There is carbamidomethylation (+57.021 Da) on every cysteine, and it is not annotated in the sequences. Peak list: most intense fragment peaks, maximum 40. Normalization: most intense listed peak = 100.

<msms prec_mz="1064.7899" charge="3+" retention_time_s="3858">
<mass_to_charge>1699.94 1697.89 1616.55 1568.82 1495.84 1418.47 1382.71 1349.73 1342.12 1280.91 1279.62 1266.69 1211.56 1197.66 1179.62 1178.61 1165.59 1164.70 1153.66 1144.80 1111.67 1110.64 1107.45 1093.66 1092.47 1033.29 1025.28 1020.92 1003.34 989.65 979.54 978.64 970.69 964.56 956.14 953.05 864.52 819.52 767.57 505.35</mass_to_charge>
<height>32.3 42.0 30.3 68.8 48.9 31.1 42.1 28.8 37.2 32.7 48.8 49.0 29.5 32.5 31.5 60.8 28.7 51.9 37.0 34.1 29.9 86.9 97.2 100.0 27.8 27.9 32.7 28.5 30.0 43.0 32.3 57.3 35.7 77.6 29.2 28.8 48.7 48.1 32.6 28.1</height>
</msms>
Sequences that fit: unassigned

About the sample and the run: Species sampled: Ovis aries. The sample: strain: Ile-de-France; material: granulosa cells from preovulatory follicles; fraction: gel band 1. The peptides result from digestion with trypsin. These spectra were measured on LTQ Orbitrap Velos. The fragment scans are low resolution (about ±0.5 m/z).